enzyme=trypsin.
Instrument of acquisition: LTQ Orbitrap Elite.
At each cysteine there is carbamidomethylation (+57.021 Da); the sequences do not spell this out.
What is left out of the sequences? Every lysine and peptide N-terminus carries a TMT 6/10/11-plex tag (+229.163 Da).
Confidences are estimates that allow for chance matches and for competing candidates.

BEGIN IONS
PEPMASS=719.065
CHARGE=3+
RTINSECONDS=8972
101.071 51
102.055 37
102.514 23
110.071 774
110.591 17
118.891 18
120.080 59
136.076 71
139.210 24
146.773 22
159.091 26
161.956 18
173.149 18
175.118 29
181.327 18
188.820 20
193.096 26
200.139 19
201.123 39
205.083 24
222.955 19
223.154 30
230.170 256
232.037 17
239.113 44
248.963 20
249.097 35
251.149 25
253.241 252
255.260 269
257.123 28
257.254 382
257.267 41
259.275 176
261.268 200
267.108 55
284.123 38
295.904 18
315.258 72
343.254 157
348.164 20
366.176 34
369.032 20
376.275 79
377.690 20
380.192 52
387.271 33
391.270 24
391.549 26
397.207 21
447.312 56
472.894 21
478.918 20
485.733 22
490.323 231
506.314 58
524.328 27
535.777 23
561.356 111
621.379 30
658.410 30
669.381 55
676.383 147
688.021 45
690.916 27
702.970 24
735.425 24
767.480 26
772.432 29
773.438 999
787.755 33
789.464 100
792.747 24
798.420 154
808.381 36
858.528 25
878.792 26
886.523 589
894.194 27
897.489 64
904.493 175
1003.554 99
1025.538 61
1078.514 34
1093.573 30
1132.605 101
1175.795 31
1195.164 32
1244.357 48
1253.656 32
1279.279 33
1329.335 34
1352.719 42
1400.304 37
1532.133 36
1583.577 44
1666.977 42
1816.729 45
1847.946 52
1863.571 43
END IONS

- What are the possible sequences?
  IFPADLHEVDIDNAK
Assignment confidence: confident

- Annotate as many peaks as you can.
  773.438 = b5, 110.071 = imm(H), 886.523 = b6, 230.170 = tag ion, 490.323 = b2, 904.493 = y6, 343.254 = b1, 676.383 = y4, 561.356 = y3, 1132.605 = y8, 789.464 = y5, 1003.554 = y7, 376.275 = y1, 315.258 = a1, 120.080 = imm(F), 447.312 = y2, 267.108 = int. HE, 380.192 = int. LHE, 239.113 = int. HE-CO, 284.123 = int. PAD, 102.055 = imm(E), 249.097 = int. HE-H2O, 366.176 = int. DLH, 658.410 = b4, 223.154 = int. LH-CO, 772.432 = y5-NH3, 858.528 = a6, 251.149 = int. LH, 397.207 = int. PADL